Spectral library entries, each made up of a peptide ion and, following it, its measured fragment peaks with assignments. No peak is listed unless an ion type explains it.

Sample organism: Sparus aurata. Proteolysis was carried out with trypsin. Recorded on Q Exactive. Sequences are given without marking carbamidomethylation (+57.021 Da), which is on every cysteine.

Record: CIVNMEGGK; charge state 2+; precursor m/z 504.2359
72.08|0.44 immonium V; 84.08|0.04 immonium K-NH3; 86.10|0.21 immonium L/I
102.06|0.06 immonium E; 129.10|0.11 y1-H2O; 130.09|0.06 y1-NH3
133.04|0.18 a1; 147.11|0.08 y1; 214.12|0.06 int(VN)
246.13|1.00 a2; 256.11|0.04 b2-H2O; 261.16|0.20 y3
274.12|0.15 b2; 372.19|0.06 y4-H2O; 390.20|0.07 y4
521.24|0.09 y5; 635.28|0.12 y6; 734.35|0.21 y7
Assignment confidence: 99%

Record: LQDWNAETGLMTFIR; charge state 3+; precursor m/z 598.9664
175.12|0.36 y1; 435.27|0.21 y3; 536.32|0.55 y4
657.29|0.26 b5; 667.36|1.00 y5; 780.44|0.24 y6
837.47|0.52 y7; 938.51|0.55 y8
Assignment confidence: 99%

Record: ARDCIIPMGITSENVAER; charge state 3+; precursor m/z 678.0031
175.12|0.22 y1; 286.12|0.31 int(PMG); 375.20|0.23 y3
588.30|0.24 y5; 616.29|0.50 b5; 701.37|0.49 a6
717.35|0.32 y6; 729.37|1.00 b6; 804.38|0.58 y7
905.43|0.92 y8; 1014.48|0.49 b9; 1075.54|0.55 y10
1303.63|0.27 y12
Assignment confidence: 99%

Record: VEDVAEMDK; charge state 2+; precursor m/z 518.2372
72.08|1.00 immonium V; 84.05|0.07 immonium E-H2O; 84.08|0.17 immonium K-NH3
102.06|0.12 immonium E; 104.05|0.04 immonium M; 129.10|0.21 y1-H2O
130.09|0.09 y1-NH3; 147.11|0.16 y1; 187.11|0.05 int(DV-CO)
201.09|0.08 int(AE); 201.12|0.45 a2; 215.10|0.06 int(DV)
229.12|0.16 b2; 245.08|0.03 int(ED); 262.14|0.06 y2
286.14|0.04 int(DVA); 326.13|0.03 b3-H2O; 344.15|0.11 b3
393.18|0.13 y3; 415.18|0.06 int(EDVA); 447.15|0.03 int(AEMD)
522.22|0.07 y4; 593.26|0.10 y5; 692.33|0.04 y6
807.35|0.08 y7; 918.38|0.03 y8-H2O
Assignment confidence: 99%